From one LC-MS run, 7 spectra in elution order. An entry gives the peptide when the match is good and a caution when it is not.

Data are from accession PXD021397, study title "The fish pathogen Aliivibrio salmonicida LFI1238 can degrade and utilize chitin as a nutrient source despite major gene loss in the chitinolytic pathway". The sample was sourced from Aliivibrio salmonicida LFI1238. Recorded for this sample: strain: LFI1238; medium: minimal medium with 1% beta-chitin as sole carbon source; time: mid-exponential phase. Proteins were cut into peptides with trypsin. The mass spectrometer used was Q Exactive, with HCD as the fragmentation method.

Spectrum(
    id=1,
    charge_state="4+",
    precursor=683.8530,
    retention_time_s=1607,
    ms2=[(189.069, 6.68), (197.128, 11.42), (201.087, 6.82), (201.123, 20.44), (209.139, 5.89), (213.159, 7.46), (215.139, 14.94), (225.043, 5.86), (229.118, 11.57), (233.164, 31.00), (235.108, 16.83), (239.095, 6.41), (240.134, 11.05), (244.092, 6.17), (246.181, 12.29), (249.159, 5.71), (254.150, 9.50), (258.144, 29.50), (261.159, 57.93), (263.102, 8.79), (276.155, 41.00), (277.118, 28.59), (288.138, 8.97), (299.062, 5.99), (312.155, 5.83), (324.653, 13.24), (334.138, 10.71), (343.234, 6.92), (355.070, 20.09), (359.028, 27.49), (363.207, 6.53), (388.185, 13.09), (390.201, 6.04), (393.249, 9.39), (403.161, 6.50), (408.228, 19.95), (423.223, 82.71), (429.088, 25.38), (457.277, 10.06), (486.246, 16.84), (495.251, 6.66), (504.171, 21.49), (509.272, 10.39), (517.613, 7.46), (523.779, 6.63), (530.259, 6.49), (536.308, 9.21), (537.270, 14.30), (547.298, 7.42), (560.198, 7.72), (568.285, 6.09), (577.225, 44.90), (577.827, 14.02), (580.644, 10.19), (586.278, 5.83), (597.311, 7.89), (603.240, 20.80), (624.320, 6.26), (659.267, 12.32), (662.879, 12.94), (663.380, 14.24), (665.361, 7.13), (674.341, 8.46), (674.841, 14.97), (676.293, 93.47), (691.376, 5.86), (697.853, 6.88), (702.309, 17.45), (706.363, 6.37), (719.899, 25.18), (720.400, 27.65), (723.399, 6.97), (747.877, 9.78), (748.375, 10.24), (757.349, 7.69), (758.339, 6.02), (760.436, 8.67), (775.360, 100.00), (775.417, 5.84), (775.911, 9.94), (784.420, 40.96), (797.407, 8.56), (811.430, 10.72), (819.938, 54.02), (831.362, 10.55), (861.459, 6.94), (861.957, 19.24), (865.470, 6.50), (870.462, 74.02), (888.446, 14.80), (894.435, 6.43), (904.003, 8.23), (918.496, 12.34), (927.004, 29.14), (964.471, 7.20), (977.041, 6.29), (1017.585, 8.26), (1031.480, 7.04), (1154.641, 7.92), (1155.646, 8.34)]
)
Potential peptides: unknown

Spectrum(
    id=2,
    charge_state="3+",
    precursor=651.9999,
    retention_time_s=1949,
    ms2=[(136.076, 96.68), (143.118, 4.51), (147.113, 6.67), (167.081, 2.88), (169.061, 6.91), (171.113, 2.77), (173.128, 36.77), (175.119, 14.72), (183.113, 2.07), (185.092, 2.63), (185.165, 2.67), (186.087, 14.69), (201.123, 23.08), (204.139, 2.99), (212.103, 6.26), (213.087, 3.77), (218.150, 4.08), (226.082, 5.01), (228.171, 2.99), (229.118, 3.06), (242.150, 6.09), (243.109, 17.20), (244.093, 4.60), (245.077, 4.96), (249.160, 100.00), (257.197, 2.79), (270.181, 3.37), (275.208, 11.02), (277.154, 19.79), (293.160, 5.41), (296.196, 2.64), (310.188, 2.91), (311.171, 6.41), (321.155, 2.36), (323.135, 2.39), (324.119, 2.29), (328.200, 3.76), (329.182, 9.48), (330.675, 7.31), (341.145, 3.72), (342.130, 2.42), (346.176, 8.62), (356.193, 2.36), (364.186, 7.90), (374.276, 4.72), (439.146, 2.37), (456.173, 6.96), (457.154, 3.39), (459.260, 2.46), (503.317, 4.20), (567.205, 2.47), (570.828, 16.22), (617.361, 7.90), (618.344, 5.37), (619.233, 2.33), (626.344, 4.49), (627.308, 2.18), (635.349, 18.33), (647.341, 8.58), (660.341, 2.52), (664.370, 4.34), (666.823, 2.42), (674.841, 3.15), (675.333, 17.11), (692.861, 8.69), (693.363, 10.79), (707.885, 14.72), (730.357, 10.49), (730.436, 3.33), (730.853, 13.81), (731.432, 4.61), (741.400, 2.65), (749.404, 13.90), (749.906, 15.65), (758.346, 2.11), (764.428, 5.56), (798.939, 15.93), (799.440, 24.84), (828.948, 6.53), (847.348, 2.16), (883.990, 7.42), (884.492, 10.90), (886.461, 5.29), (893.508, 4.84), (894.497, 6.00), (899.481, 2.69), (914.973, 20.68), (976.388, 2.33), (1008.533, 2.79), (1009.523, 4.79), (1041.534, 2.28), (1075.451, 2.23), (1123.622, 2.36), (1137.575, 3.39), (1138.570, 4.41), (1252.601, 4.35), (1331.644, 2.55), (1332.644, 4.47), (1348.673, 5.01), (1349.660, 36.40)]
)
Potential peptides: none found
Several fragments fit a peptide of similar m/z: YISLQPNEDYINEVKK (3+, m/z 651.67): 147.113 y1, 275.208 y2, 277.154 b2, 364.186 b3, 374.276 y3, 503.317 y4, 617.361 y5, 893.508 y7, 1008.533 y8, 1137.575 y9, 1348.673 y11

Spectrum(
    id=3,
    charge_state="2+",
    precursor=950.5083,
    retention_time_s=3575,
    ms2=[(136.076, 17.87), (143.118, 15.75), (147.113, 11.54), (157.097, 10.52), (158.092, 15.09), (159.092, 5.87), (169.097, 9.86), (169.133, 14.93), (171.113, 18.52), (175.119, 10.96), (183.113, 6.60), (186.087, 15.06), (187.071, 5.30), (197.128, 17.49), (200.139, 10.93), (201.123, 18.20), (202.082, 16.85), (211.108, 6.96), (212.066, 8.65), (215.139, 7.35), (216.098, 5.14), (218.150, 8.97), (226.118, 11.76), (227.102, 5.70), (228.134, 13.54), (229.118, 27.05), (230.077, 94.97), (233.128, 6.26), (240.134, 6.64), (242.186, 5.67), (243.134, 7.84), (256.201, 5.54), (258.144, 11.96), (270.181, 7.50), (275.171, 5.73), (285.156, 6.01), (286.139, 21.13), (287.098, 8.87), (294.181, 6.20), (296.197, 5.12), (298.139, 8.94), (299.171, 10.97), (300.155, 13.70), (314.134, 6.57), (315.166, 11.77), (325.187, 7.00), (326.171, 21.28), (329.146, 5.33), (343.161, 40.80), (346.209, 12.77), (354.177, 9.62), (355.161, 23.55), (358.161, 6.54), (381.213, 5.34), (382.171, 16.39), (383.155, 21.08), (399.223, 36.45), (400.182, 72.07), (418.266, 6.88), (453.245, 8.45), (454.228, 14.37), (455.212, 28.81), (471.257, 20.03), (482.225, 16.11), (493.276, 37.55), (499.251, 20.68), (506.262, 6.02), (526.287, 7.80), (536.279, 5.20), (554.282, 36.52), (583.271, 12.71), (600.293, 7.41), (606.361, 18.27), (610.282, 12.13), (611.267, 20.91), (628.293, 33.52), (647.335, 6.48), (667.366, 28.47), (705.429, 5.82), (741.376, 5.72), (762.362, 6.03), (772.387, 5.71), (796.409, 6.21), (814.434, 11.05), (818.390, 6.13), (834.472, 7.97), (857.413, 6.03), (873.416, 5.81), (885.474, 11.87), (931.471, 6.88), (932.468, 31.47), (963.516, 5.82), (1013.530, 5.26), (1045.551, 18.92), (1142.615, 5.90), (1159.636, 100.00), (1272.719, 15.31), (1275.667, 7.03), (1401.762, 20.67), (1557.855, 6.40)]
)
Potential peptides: none found

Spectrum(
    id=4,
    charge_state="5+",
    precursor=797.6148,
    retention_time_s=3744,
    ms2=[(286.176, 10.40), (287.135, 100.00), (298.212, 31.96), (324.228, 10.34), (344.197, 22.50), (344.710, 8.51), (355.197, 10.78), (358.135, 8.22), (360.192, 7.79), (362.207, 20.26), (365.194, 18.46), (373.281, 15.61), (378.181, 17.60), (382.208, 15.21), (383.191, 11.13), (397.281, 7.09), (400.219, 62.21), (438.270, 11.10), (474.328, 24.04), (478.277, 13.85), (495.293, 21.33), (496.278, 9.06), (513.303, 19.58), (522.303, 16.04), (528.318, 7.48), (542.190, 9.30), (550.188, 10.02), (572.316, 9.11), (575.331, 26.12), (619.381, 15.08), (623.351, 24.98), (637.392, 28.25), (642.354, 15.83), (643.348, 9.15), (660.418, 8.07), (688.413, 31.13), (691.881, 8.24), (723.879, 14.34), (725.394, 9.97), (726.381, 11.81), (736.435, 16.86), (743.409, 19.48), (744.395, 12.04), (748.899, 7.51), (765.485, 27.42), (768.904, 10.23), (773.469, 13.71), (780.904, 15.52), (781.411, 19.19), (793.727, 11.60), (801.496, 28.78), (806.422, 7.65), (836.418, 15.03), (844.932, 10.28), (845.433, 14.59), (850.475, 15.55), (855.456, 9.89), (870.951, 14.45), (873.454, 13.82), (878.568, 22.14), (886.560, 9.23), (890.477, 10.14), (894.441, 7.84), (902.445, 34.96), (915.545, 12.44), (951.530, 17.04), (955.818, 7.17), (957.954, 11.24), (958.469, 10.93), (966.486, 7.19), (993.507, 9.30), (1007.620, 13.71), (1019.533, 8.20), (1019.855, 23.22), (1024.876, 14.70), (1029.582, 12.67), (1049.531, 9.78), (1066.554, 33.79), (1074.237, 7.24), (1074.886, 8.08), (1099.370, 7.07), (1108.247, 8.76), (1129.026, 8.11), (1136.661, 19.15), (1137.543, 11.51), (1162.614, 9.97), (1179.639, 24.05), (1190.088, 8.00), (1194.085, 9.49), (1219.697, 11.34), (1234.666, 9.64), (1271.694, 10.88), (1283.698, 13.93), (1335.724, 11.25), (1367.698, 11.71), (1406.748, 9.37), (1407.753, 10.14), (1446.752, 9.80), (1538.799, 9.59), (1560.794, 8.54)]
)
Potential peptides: not identified

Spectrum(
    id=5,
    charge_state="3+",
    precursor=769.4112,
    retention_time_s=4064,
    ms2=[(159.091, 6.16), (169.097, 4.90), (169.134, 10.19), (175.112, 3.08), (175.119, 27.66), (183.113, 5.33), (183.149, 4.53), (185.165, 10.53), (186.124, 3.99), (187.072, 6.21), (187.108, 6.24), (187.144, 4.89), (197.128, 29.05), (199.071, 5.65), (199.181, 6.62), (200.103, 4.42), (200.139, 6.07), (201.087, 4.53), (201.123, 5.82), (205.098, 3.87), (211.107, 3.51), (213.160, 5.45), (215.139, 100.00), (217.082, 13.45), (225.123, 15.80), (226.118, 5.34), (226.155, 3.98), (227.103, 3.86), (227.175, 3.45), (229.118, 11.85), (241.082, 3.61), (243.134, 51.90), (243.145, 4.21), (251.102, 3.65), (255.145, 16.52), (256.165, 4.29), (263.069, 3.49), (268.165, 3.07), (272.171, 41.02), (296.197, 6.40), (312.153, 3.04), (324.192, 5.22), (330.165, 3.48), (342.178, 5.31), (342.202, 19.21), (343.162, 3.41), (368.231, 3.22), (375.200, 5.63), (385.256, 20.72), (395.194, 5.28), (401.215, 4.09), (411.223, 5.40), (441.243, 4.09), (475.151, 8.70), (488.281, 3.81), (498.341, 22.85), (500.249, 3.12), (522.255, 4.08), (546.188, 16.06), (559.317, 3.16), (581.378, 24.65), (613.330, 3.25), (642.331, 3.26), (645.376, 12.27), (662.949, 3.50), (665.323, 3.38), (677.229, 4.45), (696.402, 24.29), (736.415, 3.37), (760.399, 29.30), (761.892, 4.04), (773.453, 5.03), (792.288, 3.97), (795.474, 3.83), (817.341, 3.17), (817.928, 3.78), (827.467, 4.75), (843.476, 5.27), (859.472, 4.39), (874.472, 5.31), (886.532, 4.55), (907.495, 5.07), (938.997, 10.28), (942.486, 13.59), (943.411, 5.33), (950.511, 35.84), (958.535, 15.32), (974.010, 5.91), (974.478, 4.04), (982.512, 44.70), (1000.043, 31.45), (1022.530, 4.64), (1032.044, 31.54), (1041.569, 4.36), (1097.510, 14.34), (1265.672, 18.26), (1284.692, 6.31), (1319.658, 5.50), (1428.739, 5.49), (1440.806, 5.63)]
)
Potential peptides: not identified

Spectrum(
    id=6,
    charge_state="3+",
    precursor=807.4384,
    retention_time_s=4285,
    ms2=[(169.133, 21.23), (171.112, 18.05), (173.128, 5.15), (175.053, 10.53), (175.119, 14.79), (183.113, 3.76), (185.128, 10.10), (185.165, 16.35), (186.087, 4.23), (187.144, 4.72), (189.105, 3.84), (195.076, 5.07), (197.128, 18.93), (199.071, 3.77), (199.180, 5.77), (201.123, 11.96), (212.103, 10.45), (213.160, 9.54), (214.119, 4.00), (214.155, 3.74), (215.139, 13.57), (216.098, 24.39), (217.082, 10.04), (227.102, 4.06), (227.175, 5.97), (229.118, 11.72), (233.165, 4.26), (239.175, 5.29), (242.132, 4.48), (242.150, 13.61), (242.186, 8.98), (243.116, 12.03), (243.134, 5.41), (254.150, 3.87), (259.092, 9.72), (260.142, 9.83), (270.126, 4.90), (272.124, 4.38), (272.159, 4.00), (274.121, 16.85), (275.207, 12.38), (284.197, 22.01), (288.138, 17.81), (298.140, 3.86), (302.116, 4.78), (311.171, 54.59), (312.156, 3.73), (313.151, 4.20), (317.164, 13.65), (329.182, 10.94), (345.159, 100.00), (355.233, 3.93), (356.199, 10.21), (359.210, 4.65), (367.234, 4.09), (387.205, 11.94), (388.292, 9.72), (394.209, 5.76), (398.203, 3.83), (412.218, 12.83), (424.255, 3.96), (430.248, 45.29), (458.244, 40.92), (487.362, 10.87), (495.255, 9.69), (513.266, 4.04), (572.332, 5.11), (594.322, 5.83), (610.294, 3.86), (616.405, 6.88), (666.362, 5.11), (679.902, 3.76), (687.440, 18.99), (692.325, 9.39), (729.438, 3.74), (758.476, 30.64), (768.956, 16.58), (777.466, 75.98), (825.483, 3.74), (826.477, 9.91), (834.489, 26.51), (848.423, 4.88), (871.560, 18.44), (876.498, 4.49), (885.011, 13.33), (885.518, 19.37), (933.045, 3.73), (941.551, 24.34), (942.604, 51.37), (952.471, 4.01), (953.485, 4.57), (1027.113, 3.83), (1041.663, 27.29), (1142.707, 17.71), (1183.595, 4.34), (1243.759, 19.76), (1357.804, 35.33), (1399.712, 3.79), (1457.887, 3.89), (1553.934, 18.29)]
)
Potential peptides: unknown

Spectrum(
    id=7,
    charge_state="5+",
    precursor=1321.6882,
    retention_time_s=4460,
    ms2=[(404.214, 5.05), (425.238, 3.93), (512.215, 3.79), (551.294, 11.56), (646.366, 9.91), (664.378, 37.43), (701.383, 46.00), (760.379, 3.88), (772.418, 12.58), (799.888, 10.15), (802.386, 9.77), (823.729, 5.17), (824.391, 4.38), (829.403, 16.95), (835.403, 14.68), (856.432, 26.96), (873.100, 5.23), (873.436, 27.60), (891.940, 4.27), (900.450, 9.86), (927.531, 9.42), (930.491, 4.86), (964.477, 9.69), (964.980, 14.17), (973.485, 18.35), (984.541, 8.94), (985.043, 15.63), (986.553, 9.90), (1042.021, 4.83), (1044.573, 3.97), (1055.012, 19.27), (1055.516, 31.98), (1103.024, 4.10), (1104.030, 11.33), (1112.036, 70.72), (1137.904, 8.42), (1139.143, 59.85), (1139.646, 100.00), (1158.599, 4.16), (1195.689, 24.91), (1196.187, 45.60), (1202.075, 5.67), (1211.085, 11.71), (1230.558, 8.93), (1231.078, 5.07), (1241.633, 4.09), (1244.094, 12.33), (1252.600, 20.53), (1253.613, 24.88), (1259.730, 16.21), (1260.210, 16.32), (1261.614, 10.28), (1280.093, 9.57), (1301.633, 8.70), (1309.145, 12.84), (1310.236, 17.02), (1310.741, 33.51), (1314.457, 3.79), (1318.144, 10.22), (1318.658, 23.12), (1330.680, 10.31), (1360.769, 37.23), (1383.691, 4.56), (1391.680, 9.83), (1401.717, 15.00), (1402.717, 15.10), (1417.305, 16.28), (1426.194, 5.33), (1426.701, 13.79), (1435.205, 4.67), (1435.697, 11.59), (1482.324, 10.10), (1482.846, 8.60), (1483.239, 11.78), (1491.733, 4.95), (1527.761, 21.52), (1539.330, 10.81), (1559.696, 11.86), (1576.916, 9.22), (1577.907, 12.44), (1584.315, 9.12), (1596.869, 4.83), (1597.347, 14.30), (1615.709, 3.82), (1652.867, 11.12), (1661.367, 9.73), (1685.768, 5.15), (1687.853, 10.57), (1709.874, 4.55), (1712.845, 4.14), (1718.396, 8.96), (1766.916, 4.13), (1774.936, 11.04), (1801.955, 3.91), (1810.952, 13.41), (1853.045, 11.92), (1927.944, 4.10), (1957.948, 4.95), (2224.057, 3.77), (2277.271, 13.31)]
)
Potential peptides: no peptide assigned